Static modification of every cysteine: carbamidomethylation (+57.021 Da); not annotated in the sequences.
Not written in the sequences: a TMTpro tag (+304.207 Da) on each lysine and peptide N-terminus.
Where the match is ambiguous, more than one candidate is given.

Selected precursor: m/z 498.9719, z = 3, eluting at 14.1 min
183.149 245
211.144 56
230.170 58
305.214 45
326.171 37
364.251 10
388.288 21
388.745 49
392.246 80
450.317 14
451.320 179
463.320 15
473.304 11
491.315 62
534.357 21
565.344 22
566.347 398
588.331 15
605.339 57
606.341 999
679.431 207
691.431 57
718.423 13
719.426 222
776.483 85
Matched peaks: {"y1 +K": 451.320, "y2 +D": 566.347, "y3 +L": 679.431, "y4 +P": 776.483, "y4(2+)": 388.745, "b3 +TAE": 606.341, "b4 +L": 719.426, "b3-18": 588.331, "a4": 691.431, "internal LP-28": 183.149, "internal LP": 211.144, "internal PLD": 326.171, "intact tag": 305.214}
ID: TAELPLDK (confidence 99%)
Chemical formula: C55[13C]14H117N11[15N]4O20
Mass error: -0.8 ppm
Matched intensity: 87%
Bond coverage: 5 of 7
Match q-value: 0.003
From protein: Metal-response element-binding transcription factor 2 (Mtf2, Q02395)
Taxon: Mus musculus
Observed mass: 1493.894 Da

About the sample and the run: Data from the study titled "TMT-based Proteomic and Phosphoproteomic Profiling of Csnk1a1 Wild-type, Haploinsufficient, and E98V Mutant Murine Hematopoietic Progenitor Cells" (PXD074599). The sample was prepared from Mus musculus. Sample details: material: hematopoietic progenitor cells; extract: total proteome; mixed genotypes: Csnk1a1 wild type, heterozygous floxed, haploinsufficient, E98V mutant; fraction: 28. Proteins were digested with trypsin. The measurements used Orbitrap Exploris 480 as the mass spectrometer and HCD for fragmentation.